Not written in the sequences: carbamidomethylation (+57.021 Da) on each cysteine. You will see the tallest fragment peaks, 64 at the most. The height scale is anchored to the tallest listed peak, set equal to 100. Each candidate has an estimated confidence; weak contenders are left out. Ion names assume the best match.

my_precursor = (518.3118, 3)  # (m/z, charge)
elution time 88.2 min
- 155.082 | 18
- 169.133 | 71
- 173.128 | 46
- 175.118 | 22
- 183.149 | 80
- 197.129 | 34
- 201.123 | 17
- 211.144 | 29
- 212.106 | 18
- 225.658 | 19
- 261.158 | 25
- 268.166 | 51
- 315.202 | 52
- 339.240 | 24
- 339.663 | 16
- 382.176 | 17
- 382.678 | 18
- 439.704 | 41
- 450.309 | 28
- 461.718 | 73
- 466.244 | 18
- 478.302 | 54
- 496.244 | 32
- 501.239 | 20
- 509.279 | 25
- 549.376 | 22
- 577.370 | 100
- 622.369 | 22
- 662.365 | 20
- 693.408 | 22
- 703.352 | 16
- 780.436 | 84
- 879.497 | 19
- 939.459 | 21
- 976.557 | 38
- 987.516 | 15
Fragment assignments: y3 +PAK = 315.202 | y5 +GH = 509.279 | y6 +I = 622.369 | y7 +A = 693.408 | y8 +S = 780.436 | y9 +V = 879.497 | y10 +P = 976.557 | b2 +PI = 211.144 | b3 +G = 268.166 | b5 +PI = 478.302 | b6 +V = 577.370 | y2-NH3 = 201.123 | a2 = 183.149 | a5 = 450.309 | a6 = 549.376 | internal-GP = 155.082 | internal-VP-CO = 169.133 | internal-VP = 197.129
Putative peptide: PIGPIVPVSAIGHPAK (prob. 99%)
Modifications: none
Molecular formula: C73H121N19O18
Mass error: -0.1 ppm
Bonds covered: 10 of 15
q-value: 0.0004
From protein: Probable 2-keto-4-pentenoate hydratase / 2-oxohepta-3-ene-1,7-dioic acid hydratase (Catechol pathway) oxidoreductase protein (Rmet_0279, Q1LRR1)
Position in protein: 176-191
Organism: Cupriavidus metallidurans
Observed mass: 1551.914 Da
Specificity: one end was not made by the enzyme
Residues whose order the peaks leave open: P1-I2, P4-I5, G12-H13, P14-K16

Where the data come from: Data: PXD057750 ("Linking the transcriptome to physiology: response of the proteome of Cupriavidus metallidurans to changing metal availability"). This one is from Cupriavidus metallidurans CH34. Recorded for this sample: medium: Tris-buffered mineral salt medium with sodium gluconate. Proteins were digested with trypsin. The fragmentation method was HCD, and the measurements were made on Orbitrap Exploris 480.